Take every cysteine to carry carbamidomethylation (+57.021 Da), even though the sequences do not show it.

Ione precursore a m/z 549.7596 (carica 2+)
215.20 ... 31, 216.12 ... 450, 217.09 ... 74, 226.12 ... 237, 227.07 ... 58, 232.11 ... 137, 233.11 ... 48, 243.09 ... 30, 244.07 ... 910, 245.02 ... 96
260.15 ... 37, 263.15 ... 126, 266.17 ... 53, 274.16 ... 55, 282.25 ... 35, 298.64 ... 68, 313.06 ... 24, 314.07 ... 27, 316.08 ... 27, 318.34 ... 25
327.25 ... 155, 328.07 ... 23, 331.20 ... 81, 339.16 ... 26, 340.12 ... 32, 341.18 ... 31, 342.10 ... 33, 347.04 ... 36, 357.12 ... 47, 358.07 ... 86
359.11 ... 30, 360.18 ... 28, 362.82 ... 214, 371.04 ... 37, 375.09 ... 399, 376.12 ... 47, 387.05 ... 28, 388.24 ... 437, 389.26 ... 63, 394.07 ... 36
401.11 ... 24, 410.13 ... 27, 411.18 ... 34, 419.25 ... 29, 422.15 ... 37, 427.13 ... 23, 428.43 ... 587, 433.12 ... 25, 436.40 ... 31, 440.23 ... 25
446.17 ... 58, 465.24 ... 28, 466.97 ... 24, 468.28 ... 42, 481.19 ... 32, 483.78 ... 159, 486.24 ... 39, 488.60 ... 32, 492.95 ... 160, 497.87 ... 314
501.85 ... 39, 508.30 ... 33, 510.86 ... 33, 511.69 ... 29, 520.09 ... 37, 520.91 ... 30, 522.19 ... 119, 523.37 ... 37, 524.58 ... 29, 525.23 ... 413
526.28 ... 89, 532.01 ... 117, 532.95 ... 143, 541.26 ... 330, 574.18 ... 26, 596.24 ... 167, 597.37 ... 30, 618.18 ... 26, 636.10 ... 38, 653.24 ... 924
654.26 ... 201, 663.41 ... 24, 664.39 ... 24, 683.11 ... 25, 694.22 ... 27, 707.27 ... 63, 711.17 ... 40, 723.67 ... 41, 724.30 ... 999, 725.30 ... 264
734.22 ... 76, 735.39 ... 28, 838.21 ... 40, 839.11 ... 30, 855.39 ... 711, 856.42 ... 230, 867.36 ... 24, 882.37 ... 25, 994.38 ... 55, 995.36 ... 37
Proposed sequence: NEMAGAHGVGR (prob. 99%)
Molecular formula: C43H71N17O15S
Calculated mass: 1097.5036 Da
Mass error: +0.9 ppm
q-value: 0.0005
From protein: Argininosuccinate synthase (argG, O34347)
Position in protein: 245-255
Neutral mass: 1097.505 Da
Termini: one end was not made by the enzyme
Residues whose order the peaks leave open: G10-R11
Peak annotations:
* 216.12 = a2
* 226.12 = b2-H2O
* 232.11 = y2
* 244.07 = b2
* 263.15 = y5²⁺
* 327.25 = y7²⁺
* 331.20 = y3
* 357.12 = b3-H2O
* 358.07 = b3-NH3
* 359.11 = b3-NH3 isotope
* 362.82 = y8²⁺
* 375.09 = b3
* 376.12 = b3 isotope
* 388.24 = y4
* 389.26 = y4 isotope
* 428.43 = y9²⁺
* 446.17 = b4
* 483.78 = y10-H2O²⁺
* 492.95 = y10²⁺
* 525.23 = y5
* 526.28 = y5 isotope
* 574.18 = b6
* 596.24 = y6
* 597.37 = y6 isotope
* 653.24 = y7
* 654.26 = y7 isotope
* 694.22 = b7-NH3
* 707.27 = y8-NH3
* 711.17 = b7
* 724.30 = y8
* 725.30 = y8 isotope
* 855.39 = y9
* 856.42 = y9 isotope
* 867.36 = b9

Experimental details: Species sampled: Bacillus subtilis subsp. subtilis NCIB 3610 = ATCC 6051 = DSM 10. Sample conditions: strain: NCIB 3610; material: pellicle biofilm cells; time: 32 h. The digest was prepared with trypsin. Peptide fragmentation: HCD. MS2 resolution: low (0.5 m/z tolerance).